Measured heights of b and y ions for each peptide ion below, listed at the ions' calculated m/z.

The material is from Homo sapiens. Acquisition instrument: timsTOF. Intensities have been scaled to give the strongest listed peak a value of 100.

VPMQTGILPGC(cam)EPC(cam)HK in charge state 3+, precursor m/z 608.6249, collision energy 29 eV
492.705/100.0 "y8(2+)"
549.247/58.3 "y9(2+)"
557.275/38.0 "b5"
614.297/66.7 "b6"
670.298/87.9 "y5"
727.381/21.3 "b7"
830.328/42.6 "y6"
839.381/52.8 "b15(2+)"
840.465/38.9 "b8"
887.350/28.7 "y7"
984.403/68.5 "y8"
1267.592/60.2 "y11"

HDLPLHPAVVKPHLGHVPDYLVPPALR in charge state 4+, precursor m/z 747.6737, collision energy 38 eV
357.190/87.7 "b6(2+)"
366.177/58.9 "b3"
441.235/43.8 "b8(2+)"
456.293/68.5 "y4"
463.230/36.3 "b4"
464.784/90.4 "y8(2+)"
522.298/8.9 "y9(2+)"
540.303/47.3 "b10(2+)"
553.346/100.0 "y5"
570.824/41.8 "y10(2+)"
576.314/52.7 "b5"
604.351/43.8 "b11(2+)"
652.414/27.4 "y6"
713.373/47.3 "b6"
765.498/45.9 "y7"
773.941/25.3 "y14(2+)"
810.426/28.8 "b7"
874.989/46.6 "b16(2+)"
881.463/44.5 "b8"
924.523/50.0 "b17(2+)"
928.561/27.4 "y8"
1004.578/53.4 "y18(2+)"
1043.588/41.1 "y9"
1054.112/29.4 "y19(2+)"
1079.600/15.8 "b10"
1140.641/56.2 "y10"
1266.697/24.0 "b23(2+)"

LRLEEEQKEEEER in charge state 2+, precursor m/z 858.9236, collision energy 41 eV
304.162/100.0 "y2"
433.204/30.9 "y3"
562.247/55.9 "y4"
641.362/92.6 "b5"
691.289/73.5 "y5"
770.404/52.9 "b6"
819.384/95.6 "y6"
898.463/64.7 "b7"
1334.571/26.5 "y10"

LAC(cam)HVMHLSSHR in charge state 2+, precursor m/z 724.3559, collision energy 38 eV
312.178/85.5 "y2"
345.159/65.8 "b3"
482.218/38.2 "b4"
486.242/32.9 "y4"
581.286/77.6 "b5"
599.326/86.9 "y5"
712.327/100.0 "b6"
736.385/80.3 "y6"
849.386/67.1 "b7"
867.425/71.0 "y7"
966.494/72.4 "y8"
1103.553/50.0 "y9"
1273.593/76.3 "b11"

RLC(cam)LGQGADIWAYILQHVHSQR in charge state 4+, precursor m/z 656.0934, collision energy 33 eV
303.178/9.9 "y2"
390.210/67.8 "y3"
430.223/52.6 "b3"
502.773/94.7 "y8(2+)"
527.268/34.2 "y4"
543.307/47.4 "b4"
600.329/44.7 "b5"
626.337/69.1 "y5"
635.822/50.0 "b11(2+)"
676.365/100.0 "y11(2+)"
728.387/49.3 "b6"
763.396/31.6 "y6"
769.405/58.5 "y12(2+)"
785.409/15.8 "b7"
891.454/32.9 "y7"
947.490/36.2 "y16(2+)"
971.473/60.5 "b9"
1004.538/69.1 "y8"
1084.557/46.0 "b10"
1117.623/27.6 "y9"
1351.723/36.8 "y11"

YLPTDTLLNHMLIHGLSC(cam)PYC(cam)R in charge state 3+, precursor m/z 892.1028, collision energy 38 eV
575.250/40.1 "y9(2+)"
590.282/22.8 "b5"
631.792/68.8 "y10(2+)"
691.330/53.3 "b6"
755.296/41.9 "y5"
804.414/29.3 "b7"
822.384/50.3 "y13(2+)"
842.328/25.1 "y6"
879.405/47.9 "y14(2+)"
917.498/7.2 "b8"
935.947/35.3 "y15(2+)"
955.412/24.5 "y7"
992.489/100.0 "y16(2+)"
1012.434/28.1 "y8"
1040.521/6.6 "b18(2+)"
1043.013/21.0 "y17(2+)"
1100.527/78.5 "y18(2+)"
1149.493/24.0 "y9"
1151.051/46.7 "y19(2+)"
1199.577/65.3 "y20(2+)"

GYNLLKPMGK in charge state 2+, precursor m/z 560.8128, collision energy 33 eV
204.134/9.3 "y2"
221.092/17.8 "b2"
335.135/58.0 "b3"
335.175/9.0 "y3"
432.228/100.0 "y4"
448.219/31.2 "b4"
560.323/71.6 "y5"
561.303/11.8 "b5"
673.407/70.1 "y6"
689.398/7.1 "b6"
786.451/4.4 "b7"
786.491/27.0 "y7"
900.534/52.1 "y8"
917.491/7.1 "b8"
974.513/4.1 "b9"

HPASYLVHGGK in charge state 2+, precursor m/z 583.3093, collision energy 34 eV
261.156/100.0 "y3"
306.156/42.1 "b3"
393.188/36.5 "b4"
398.215/95.2 "y4"
669.336/23.8 "b6"
860.462/36.5 "y8"
931.500/63.5 "y9"
1028.552/48.4 "y10"

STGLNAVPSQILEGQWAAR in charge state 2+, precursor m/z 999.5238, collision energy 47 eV
246.108/71.6 "b3"
544.273/93.1 "b6"
643.341/77.4 "b7"
688.353/100.0 "y6"
740.394/57.9 "b8"
817.395/66.7 "y7"
827.426/94.1 "b9"
930.479/25.5 "y8"
1043.563/46.1 "y9"
1181.652/53.9 "b12"
1310.695/34.3 "b13"
1355.707/46.1 "y12"
1681.854/43.1 "b16"

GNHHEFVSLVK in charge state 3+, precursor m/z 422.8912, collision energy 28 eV
246.181/63.4 "y2"
288.120/41.2 "b5(2+)"
359.265/21.4 "y3"
446.189/69.5 "b4"
446.297/58.8 "y4"
454.704/48.9 "b8(2+)"
511.246/55.7 "b9(2+)"
545.366/58.0 "y5"
575.232/100.0 "b5"
692.434/50.4 "y6"
722.300/41.2 "b6"
821.369/45.8 "b7"
908.401/44.3 "b8"
958.536/51.1 "y8"
1021.485/45.0 "b9"

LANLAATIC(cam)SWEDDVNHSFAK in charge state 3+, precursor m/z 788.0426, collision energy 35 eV
299.171/72.9 "b3"
412.255/45.3 "b4"
452.250/39.2 "y4"
459.227/64.2 "y8(2+)"
483.293/27.0 "b5"
554.330/6.8 "b6"
589.309/43.2 "y5"
703.352/36.5 "y6"
797.833/37.2 "y13(2+)"
802.421/70.9 "y7"
854.375/31.8 "y14(2+)"
904.899/100.0 "y15(2+)"
917.448/33.8 "y8"
940.418/50.7 "y16(2+)"
975.936/61.5 "y17(2+)"
1032.474/12.2 "y9"
1032.478/21.6 "y18(2+)"
1089.500/71.6 "y19(2+)"
1161.517/25.7 "y10"
1347.596/23.0 "y11"
1594.659/27.0 "y13"

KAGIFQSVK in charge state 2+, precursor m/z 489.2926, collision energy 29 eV
246.181/15.7 "y2"
333.213/39.4 "y3"
370.245/93.2 "b4"
461.272/40.2 "y4"
517.313/31.7 "b5"
608.340/61.9 "y5"
645.372/17.7 "b6"
721.424/33.7 "y6"
732.404/46.6 "b7"
778.446/52.6 "y7"
831.472/10.8 "b8"
849.483/100.0 "y8"

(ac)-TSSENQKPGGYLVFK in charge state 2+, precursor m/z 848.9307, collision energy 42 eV
294.181/74.4 "y2"
393.250/72.9 "y3"
506.334/68.2 "y4"
689.274/100.0 "b6"
914.421/98.4 "b8"
971.443/48.8 "b9"
1008.588/43.4 "y9"
1403.680/25.6 "b13"